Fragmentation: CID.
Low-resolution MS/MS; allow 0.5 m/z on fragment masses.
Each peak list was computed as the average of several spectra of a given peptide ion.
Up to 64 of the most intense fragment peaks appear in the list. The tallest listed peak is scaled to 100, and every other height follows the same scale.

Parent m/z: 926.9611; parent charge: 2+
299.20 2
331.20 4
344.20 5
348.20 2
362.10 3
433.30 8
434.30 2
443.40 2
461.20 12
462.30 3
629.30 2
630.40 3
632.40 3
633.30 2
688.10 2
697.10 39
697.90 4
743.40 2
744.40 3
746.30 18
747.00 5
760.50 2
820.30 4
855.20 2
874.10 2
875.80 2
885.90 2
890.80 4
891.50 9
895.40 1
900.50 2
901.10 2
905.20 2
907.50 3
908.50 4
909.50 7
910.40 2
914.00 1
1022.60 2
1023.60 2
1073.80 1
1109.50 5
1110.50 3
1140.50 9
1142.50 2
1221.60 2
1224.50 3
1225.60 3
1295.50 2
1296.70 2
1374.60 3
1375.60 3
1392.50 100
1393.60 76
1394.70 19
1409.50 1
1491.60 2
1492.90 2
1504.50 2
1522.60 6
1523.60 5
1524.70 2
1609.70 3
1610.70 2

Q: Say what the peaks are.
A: 331.20 (y3 +SPK) | 632.40 (y6 +GML) | 907.50 (y8 +FQ) | 1022.60 (y9 +D) | 1109.50 (y10 +S) | 1224.50 (y11 +D) | 1295.50 (y12 +A) | 1392.50 (y13 +P) | 697.10 (y13++) | 746.30 (y14++ +V) | 362.10 (b3 +ITF) | 461.20 (b4 +V) | 744.40 (b7 +PAD) | 1221.60 (b11) | 1522.60 (b14 +GML) | 1609.70 (b15 +S) | 743.40 (y7-NH3) | 1374.60 (y13-H2O) | 1375.60 (y13-NH3) | 344.20 (b3-H2O) | 433.30 (a4) | 462.30 (b4 13C) | 633.30 (y6 13C) | 1110.50 (y10 13C) | 1225.60 (y11 13C) | 1296.70 (y12 13C) | 1393.60 (y13 13C) | 1523.60 (b14 13C) | 1610.70 (b15 13C)

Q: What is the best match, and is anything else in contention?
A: ITFVPADSDFQGMLSPK
Reliability: confident

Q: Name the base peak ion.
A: The identity of the m/z 1392.50 peak is y13: the last 13 residues (PADSDFQGMLSPK), charge 1+.